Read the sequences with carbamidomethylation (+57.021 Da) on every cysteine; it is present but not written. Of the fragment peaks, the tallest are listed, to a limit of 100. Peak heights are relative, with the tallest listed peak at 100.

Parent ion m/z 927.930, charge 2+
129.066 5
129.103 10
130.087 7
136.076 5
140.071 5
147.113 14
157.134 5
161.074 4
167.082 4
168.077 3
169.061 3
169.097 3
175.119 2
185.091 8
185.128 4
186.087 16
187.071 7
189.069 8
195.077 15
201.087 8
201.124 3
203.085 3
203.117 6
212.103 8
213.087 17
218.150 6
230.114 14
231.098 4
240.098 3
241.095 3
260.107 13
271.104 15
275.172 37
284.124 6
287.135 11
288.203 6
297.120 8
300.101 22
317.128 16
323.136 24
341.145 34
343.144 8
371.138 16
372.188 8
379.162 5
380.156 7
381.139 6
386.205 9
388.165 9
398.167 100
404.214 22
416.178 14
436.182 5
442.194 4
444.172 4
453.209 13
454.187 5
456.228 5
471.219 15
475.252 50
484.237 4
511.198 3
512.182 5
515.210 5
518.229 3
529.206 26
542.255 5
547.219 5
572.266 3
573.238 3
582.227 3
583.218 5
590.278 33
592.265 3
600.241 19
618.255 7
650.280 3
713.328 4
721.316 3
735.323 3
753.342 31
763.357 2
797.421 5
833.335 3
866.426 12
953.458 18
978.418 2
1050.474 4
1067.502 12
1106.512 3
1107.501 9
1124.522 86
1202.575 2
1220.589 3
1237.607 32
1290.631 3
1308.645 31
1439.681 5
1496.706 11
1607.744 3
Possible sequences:
#1 ETQGMAIGNSLYDAEGAK (prob. 99%)
Mods: none | Calculated mass: 1853.8465 Da | Matched intensity: 74% | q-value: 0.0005 | Protein match: Phosphoglycerate kinase (LOC118262502, A0A0K2CTV7) | Position in protein: 245-262 | Measured neutral mass: 1853.845 Da
Peak labels: b(4)-H2O+ (398.167), y(11)+ (1124.522), y(5)+ (475.252), y(3)+ (275.172), b(3)-H2O+ (341.145), y(6)+ (590.278), y(12)+ (1237.607), y(7)+ (753.342), y(13)+ (1308.645), b(5)-H2O+ (529.206), y(4)+ (404.214), b(6)-H2O+ (600.241), y(9)+ (953.458), b(2)-H2O+ (213.087), int QGM (317.128), int QG (186.087), b(4)+ (416.178), int TQ (230.114), y(1)+ (147.113), int GMA (260.107), y(8)+ (866.426), y(10)+ (1067.502), y(15)+ (1496.706), int TQG (287.135), y(1)-H2O+ (129.103), y(4)-H2O+ (386.205), y(11)-NH3+ (1107.501), int QGMA (388.165), int TQ-H2O (212.103), int GM (189.069), int AE (201.087), int IGNS (372.188), b(6)+ (618.255), int DA (187.071), y(1)-NH3+ (130.087), y(2)+ (218.150), int GA (129.066), int AI-CO (157.134), Imm-Y (136.076), b(5)+ (547.219), y(14)+ (1439.681), b(2)+ (231.098), y(10)-NH3+ (1050.474), int AI (185.128), b(7)-H2O+ (713.328), int GM-CO (161.074), y(16)-NH3+ (1607.744), y(11)-H2O+ (1106.512), y(13)-H2O+ (1290.631), int MA (203.085), y(12)-NH3+ (1220.589), y(2)-NH3+ (201.124), y(6)-H2O+ (572.266)

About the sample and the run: Organisms in this study: Spodoptera frugiperda and Trichoplusia ni. The sample: strain: Sf21; material: cells; extract: tryptic peptides, high pH reversed-phase prefractionated; method: MaxQuant Andromeda peak list, HCD FTMS. Digestion: trypsin. Peaks come from MaxQuant's processed lists, in which most multiply charged fragments are given as 1+.